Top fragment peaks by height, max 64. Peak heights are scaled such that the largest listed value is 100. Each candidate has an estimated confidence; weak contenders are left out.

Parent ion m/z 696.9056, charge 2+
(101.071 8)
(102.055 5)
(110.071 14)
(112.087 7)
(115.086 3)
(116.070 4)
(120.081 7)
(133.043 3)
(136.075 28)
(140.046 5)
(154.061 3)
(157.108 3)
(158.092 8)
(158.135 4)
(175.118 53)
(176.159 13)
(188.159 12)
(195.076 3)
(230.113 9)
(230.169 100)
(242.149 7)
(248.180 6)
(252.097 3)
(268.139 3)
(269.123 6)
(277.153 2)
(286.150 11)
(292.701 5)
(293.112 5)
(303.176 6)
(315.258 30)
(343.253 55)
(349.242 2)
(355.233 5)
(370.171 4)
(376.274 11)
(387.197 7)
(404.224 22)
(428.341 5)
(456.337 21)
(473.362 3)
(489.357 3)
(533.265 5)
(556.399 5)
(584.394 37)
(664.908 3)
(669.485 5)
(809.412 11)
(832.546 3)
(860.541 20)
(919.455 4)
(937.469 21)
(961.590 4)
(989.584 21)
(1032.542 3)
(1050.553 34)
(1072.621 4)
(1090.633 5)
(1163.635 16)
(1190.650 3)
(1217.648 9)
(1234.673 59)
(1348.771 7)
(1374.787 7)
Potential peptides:
* [+229.1629]-LIQLYETQR	0.99
Molecular formula: C60[13C]4H106N15[15N]O18; Calculated mass: 1391.7976 Da; Precursor error: -0.7 ppm; Bonds covered: 7 of 8; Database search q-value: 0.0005
Annotation: 175.118 (y1 +R); 303.176 (y2 +Q); 404.224 (y3 +T); 533.265 (y4 +E); 809.412 (y6 +LY); 937.469 (y7 +Q); 1050.553 (y8 +I); 343.253 (b1 +[+229.1629]-L); 456.337 (b2 +I); 584.394 (b3 +Q); 860.541 (b5 +LY); 989.584 (b6 +E); 1090.633 (b7 +T); 157.108 (y1-H2O); 158.092 (y1-NH3); 286.150 (y2-NH3); 387.197 (y3-NH3); 919.455 (y7-H2O); 1032.542 (y8-H2O); 1072.621 (b7-H2O); 315.258 (a1); 428.341 (a2); 556.399 (a3); 832.546 (a5); 961.590 (a6); 230.113 (internal TQ); 242.149 (internal IQ); 277.153 (internal LY); 293.112 (internal YE); 355.233 (internal IQL); 101.071 (Q immonium); 102.055 (E immonium); 112.087 (R-NH3 immonium); 136.075 (Y immonium); 230.169 (whole tag)

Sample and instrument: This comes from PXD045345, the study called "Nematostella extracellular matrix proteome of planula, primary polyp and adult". The origin of the sample is Nematostella vectensis. Sample conditions: material: decellularized mesoglea (extracellular matrix). Digest: trypsin. Instrument of acquisition: Q Exactive.